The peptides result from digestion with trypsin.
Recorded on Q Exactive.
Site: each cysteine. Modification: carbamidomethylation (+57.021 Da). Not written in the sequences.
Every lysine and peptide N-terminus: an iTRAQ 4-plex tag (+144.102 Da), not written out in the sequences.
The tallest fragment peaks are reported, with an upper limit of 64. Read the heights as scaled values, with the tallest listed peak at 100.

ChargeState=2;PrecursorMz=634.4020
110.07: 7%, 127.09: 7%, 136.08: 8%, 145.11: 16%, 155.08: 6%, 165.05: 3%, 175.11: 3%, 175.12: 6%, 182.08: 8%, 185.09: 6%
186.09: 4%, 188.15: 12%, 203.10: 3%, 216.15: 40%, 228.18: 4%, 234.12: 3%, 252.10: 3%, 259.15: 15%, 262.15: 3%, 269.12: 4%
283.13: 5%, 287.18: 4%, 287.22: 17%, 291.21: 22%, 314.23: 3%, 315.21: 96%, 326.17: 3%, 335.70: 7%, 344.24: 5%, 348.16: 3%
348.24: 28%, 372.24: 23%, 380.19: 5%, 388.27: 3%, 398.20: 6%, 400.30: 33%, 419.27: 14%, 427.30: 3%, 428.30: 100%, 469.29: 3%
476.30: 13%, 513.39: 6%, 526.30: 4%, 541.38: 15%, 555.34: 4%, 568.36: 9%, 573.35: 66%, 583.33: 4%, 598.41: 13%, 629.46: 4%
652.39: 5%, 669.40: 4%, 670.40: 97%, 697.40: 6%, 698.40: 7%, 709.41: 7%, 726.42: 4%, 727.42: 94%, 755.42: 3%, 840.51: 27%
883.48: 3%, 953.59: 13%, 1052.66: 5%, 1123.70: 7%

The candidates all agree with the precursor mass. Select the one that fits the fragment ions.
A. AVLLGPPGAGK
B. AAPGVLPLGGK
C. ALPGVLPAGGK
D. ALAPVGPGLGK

The answer is A, AVLLGPPGAGK.

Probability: 99%
Assigned peaks: 428.30 b3, 670.40 y6, 315.21 b2, 727.42 y7, 573.35 y5, 216.15 b1, 400.30 a3, 348.24 y2, 840.51 y8, 291.21 y1, 287.22 a2, 145.11 cleaved tag, 541.38 b4, 419.27 y3, 476.30 y4, 598.41 b5, 953.59 y9, 188.15 a1, 335.70 y6^2+, 127.09 GP-28 internal, 155.08 GP internal, 513.39 a4, 380.19 PPGAG internal, 1052.66 y10, 186.09 GAG internal, 287.18 y5^2+